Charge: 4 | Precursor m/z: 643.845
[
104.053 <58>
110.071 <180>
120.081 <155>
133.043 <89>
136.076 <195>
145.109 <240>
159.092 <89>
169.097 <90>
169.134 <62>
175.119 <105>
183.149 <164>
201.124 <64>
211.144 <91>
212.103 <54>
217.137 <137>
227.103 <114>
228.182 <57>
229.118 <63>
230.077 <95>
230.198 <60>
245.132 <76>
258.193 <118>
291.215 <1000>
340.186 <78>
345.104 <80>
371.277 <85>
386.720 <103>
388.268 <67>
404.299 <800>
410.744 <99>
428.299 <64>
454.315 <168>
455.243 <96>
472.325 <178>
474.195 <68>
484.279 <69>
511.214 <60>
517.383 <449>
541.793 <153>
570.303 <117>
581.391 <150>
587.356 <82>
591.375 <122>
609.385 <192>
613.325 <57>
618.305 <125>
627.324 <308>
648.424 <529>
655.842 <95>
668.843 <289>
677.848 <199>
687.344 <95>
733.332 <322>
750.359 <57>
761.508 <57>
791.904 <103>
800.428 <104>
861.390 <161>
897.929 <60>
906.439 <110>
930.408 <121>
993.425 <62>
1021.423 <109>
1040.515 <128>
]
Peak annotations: y1+ at 291.215 | y2+ at 404.299 | y3+ at 517.383 | y4+ at 648.424 | y5+ at 761.508 | b1+ at 258.193 | b2+ at 371.277 | b3+ at 472.325 | b4+ at 609.385 | b6++ at 410.744 | b7++ at 484.279 | b8++ at 541.793 | b9++ at 570.303 | b10++ at 627.324 | b11++ at 677.848 | b13++ at 791.904 | b15++ at 906.439 | b3-H2O+ at 454.315 | b4-H2O+ at 591.375 | b11-H2O++ at 668.843 | b15-NH3++ at 897.929 | a1+ at 230.198 | a4+ at 581.391 | internal-LD-CO at 201.124 | internal-PN at 212.103 | internal-IM-CO at 217.137 | internal-LD at 229.118 | internal-DN at 230.077 | internal-IM at 245.132 | internal-DND at 345.104 | internal-PNFN(deam) at 474.195 | immonium M at 104.053 | immonium H at 110.071 | immonium F at 120.081 | cleaved tag at 145.109
Match: (itraq4)-IITHPNFN(deam)GNTLDNDIMLIK(itraq4) [98%]
PTMs: an iTRAQ 4-plex tag on the N-terminus, deamidation on N8 and an iTRAQ 4-plex tag on K20
Molecular formula: C109[13C]6H186N28[15N]2O34S
Calculated monoisotopic mass: 2571.3610 Da
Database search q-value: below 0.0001
Protein's organism: Sus scrofa
Precursor neutral mass: 2571.351 Da
Order not fixed by the main ion series: P5-N6, L12-D13, N14-D15

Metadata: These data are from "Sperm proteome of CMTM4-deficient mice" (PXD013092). Taxon: Mus musculus. The enzyme used for digestion was trypsin. The spectra were recorded on Q Exactive.